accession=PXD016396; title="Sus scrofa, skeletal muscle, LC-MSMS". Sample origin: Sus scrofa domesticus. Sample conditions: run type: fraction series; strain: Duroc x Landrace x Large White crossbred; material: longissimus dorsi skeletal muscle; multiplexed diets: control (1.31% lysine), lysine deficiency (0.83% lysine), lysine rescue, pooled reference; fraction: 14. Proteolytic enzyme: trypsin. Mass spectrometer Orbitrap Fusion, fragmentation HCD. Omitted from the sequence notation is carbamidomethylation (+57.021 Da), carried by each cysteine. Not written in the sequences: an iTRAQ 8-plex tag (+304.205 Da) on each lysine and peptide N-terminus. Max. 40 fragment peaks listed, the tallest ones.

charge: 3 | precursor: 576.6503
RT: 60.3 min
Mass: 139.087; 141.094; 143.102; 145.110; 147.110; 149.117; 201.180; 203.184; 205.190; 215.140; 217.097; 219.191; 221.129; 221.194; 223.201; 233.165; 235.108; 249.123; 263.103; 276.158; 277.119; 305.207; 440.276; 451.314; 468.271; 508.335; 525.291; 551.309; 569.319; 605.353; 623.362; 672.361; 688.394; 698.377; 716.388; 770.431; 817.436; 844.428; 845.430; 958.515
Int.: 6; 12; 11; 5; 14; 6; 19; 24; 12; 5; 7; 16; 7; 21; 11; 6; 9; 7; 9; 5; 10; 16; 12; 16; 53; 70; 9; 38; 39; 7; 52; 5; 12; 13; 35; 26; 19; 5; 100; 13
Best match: YTFEIFDGK (prob. 99%)
Modified residues: only the fixed ones
Calculated mass: 1726.9391 Da
Mass error: -5.8 ppm
Order not shown by the fragments: none
Peak assignments: int(TF-CO) at 221.129 | int(FD-CO) at 235.108 | int(TF) at 249.123 | int(FD) at 263.103 | int(FE) at 277.119 | a1 at 440.276 | y1 at 451.314 | b1 at 468.271 | y2 at 508.335 | b2-H2O at 551.309 | b2 at 569.319 | y3-H2O at 605.353 | y3 at 623.362 | a3 at 688.394 | b3-H2O at 698.377 | b3 at 716.388 | y4 at 770.431 | a4 at 817.436 | b4 at 845.430 | b5 at 958.515